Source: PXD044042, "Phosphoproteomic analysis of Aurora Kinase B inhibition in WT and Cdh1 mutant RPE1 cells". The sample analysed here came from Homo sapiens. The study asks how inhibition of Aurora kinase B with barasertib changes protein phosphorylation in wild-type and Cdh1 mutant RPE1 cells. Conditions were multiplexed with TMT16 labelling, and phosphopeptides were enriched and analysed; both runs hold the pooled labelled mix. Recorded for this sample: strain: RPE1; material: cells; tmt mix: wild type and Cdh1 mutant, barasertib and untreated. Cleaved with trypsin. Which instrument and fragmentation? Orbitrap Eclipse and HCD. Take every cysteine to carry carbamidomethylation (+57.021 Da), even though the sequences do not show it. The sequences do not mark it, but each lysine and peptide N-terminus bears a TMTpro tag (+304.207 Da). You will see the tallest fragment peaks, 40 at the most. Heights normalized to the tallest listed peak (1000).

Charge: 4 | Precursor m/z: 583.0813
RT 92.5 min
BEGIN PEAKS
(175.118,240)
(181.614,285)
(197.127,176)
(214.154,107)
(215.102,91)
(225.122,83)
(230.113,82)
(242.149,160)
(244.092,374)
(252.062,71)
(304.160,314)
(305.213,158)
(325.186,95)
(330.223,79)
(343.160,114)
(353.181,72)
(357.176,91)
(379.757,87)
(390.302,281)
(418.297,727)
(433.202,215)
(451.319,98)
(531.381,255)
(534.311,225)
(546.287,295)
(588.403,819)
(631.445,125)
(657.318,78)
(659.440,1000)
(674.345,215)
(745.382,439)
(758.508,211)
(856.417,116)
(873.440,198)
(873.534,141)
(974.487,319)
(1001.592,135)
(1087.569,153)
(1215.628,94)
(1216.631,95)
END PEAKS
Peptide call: IIGAVDQIQLTQAQLEER 99%
Mods: only the fixed ones; Molecular formula: C95[13C]7H174N26[15N]2O33; Monoisotopic mass: 2328.2974 Da; Matched intensity: 86%; Bond coverage: 17 of 17; Protein: Caveolae-associated protein 1 (CAVIN1, Q6NZI2); Taxon: Homo sapiens; Measured neutral mass: 2328.296 Da
Labelled peaks: {"y1": 175.118, "int QI-CO": 214.154, "int VD": 215.102, "int TQ": 230.113, "int QI": 242.149, "int DQ": 244.092, "y2": 304.160, "cleaved tag": 305.213, "int VDQ": 343.160, "int DQI": 357.176, "a1": 390.302, "b1": 418.297, "y3": 433.202, "b2": 531.381, "y4": 546.287, "b3": 588.403, "a4": 631.445, "y5-NH3": 657.318, "b4": 659.440, "y5": 674.345, "y6": 745.382, "b5": 758.508, "y7-NH3": 856.417, "y7": 873.440, "b6": 873.534, "y8": 974.487, "b7": 1001.592, "y9": 1087.569, "y10": 1215.628, "y10 isotope": 1216.631}